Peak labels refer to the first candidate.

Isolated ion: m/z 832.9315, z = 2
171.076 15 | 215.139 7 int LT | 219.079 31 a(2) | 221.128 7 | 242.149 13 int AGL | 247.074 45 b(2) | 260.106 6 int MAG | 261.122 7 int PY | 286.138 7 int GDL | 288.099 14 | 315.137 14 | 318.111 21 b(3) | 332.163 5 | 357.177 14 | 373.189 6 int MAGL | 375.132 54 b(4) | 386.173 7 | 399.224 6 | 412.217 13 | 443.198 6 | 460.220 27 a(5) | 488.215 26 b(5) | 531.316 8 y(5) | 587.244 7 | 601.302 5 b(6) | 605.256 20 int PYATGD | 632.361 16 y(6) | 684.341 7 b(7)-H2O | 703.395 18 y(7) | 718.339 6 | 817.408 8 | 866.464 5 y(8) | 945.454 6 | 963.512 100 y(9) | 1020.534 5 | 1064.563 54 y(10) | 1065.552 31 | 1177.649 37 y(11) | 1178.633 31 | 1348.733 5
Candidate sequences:
  DMAGLLTPYATGDLVK (very strong)
Modifications: none | Precursor mass error: -0.4 ppm | Backbone bonds with an ion: 10 of 15 | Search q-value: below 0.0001 | Protein: Probable transcarboxylase subunit (PA5435, Q9HTD1) | Protein's organism: Pseudomonas aeruginosa | Neutral mass: 1663.848 Da

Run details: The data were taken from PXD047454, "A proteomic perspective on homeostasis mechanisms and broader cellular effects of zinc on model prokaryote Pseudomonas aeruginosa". Species: Pseudomonas aeruginosa PAO1. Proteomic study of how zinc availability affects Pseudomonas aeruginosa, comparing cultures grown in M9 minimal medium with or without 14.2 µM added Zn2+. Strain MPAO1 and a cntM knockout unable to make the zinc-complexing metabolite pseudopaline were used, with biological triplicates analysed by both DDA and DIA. Recorded for this sample: material: cells; medium: M9 minimal medium; time: 16 h (mid-log phase). Proteolysis was carried out with trypsin. Which instrument? Q Exactive.